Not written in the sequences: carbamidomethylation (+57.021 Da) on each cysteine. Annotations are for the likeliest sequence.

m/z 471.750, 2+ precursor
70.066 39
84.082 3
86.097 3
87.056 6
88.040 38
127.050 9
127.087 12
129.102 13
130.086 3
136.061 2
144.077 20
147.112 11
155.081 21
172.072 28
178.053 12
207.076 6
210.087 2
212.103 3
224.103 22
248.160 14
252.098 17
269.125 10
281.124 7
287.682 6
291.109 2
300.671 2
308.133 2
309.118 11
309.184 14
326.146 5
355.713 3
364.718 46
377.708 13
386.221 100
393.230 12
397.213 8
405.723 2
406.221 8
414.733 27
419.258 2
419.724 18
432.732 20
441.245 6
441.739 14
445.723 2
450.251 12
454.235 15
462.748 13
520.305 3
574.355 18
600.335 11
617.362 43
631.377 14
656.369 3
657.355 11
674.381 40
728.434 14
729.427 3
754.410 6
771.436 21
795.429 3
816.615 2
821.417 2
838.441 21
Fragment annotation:
m/z 147.112: y1 +K
m/z 248.160: y2 +T
m/z 419.258: y3 +K(carb)
m/z 520.305: y4 +T
m/z 617.362: y5 +P
m/z 309.184: y5^2+
m/z 674.381: y6 +G
m/z 771.436: y7 +P
m/z 386.221: y7^2+
m/z 414.733: y8^2+ +G
m/z 172.072: b2 +NG
m/z 269.125: b3 +P
m/z 326.146: b4 +G
m/z 129.102: y1-18
m/z 130.086: y1-17
m/z 600.335: y5-17
m/z 300.671: y5-17^2+
m/z 656.369: y6-18
m/z 657.355: y6-17
m/z 754.410: y7-17
m/z 377.708: y7-17^2+
m/z 405.723: y8-18^2+
m/z 406.221: y8-17^2+
m/z 252.098: b3-17
m/z 308.133: b4-18
m/z 309.118: b4-17
m/z 87.056: a1
m/z 144.077: a2
m/z 462.748: precursor-18^2+
m/z 127.087: internal-GP-28
m/z 155.081: internal-GP
m/z 212.103: internal-GPG
m/z 70.066: imm(P)
m/z 84.082: imm(K-17)
Likeliest peptide: NGPGPTK(carb)TK
Reliability: fairly high
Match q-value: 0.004 | From protein: Fibronectin (FN1, P02751) | Observed mass: 941.485 Da

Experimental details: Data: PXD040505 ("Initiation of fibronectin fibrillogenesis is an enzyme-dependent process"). Species: Homo sapiens. Proteins reduced with DTT, alkylated with iodoacetamide, trypsin digested in solution or in gel; C18 desalting; reverse-phase nanoLC on a Reprosil capillary; Q Exactive Plus or HF, positive mode, top 10 or top 18 HCD; MaxQuant or Andromeda search with lysine oxidation as a variable modification. The digestion used trypsin. Tandem mass spectra were obtained by HCD.